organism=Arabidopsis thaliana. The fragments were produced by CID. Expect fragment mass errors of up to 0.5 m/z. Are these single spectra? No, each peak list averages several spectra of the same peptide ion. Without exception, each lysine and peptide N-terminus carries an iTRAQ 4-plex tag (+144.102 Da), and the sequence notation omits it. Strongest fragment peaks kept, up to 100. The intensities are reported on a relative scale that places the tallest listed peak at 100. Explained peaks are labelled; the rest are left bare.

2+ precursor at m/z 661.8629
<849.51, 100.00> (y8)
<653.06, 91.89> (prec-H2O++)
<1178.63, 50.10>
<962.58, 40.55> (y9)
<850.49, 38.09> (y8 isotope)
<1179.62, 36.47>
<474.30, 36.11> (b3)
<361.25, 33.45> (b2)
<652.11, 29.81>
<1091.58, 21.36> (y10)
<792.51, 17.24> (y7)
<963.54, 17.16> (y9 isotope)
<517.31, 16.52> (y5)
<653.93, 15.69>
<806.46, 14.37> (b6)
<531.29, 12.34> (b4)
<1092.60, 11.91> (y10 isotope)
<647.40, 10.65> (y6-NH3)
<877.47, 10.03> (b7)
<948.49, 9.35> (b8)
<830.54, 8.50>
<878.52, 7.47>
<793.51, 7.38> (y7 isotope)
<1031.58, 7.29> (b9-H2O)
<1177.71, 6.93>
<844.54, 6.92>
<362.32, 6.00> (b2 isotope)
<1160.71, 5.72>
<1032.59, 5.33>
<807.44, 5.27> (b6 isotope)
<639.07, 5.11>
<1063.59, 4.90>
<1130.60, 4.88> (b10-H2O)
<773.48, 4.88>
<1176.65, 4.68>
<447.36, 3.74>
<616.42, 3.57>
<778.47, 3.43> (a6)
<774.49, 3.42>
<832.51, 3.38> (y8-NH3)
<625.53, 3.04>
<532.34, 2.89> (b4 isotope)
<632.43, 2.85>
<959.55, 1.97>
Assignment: SEIGQFAATVR
Assignment confidence: 99%
Modifications: only the fixed ones; Calculated monoisotopic mass: 1321.7112 Da; Matched intensity: 71%; Cleavages seen: 7 of 10; Protein match: Large ribosomal subunit protein uL6c (RPL6, O23049); Residues: 182-192; Protein's organism: Arabidopsis thaliana; Order not shown by the fragments: Q5-F6, T9-R11